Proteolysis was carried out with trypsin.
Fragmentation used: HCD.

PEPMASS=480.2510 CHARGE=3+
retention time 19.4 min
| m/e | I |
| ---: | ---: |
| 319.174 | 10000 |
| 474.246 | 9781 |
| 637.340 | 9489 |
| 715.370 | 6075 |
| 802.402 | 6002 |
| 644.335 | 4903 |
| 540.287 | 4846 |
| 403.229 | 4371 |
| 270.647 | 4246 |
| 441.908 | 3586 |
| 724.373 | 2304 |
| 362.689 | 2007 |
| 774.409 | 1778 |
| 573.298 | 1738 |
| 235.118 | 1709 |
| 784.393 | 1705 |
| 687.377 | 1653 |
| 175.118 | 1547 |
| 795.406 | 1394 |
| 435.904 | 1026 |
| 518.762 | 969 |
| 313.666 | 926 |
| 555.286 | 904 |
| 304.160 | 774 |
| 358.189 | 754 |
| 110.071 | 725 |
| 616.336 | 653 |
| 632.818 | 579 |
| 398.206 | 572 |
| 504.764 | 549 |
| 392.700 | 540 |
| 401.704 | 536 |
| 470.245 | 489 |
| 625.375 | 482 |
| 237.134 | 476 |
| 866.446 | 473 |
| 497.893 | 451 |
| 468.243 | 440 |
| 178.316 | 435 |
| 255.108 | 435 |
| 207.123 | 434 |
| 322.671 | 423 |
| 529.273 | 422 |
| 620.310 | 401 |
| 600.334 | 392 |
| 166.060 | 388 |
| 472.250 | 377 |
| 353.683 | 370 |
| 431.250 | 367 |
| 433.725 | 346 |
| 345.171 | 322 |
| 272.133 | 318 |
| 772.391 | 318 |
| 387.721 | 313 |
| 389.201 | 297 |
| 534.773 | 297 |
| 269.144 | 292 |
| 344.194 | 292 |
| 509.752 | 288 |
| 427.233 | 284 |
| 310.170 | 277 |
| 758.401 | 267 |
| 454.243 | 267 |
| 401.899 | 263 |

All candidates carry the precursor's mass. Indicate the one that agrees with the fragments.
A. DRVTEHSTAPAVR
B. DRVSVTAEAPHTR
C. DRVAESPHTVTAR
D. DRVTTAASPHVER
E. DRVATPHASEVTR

D = DRVTTAASPHVER. A count of matched b and y ions gives 5 for A, 4 for B, 4 for C, 25 for D and 6 for E.

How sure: 99%
Peak labels: 319.17 (y5 2+); 474.25 (parent-H2O 3+); 637.34 (y5); 715.37 (b7); 802.40 (b8); 644.34 (b6); 540.29 (y4); 403.23 (y3); 270.65 (y4 2+); 441.91 (y12 3+); 724.37 (y6); 362.69 (y6 2+); 774.41 (a8); 573.30 (b5); 235.12 (internal-PH); 784.39 (b8-H2O); 687.38 (a7); 175.12 (y1); 795.41 (y7); 518.76 (b10 2+); 313.67 (b6-H2O 2+); 555.29 (b5-H2O); 304.16 (y2); 358.19 (b7 2+); 110.07 (H immonium); 616.34 (a6); 632.82 (b12 2+); 398.21 (y7 2+); 392.70 (b8-H2O 2+); 401.70 (b8 2+); 237.13 (internal-HV); 866.45 (y8); 255.11 (b2-NH3); 207.12 (internal-PH-CO); 322.67 (b6 2+); 620.31 (y5-NH3); 472.25 (b4); 353.68 (y6-H2O 2+); 433.73 (y8 2+); 272.13 (b2); 389.20 (y7-H2O 2+); 534.77 (y10 2+); 509.75 (b10-H2O 2+); 310.17 (y5-H2O 2+); 454.24 (b4-H2O)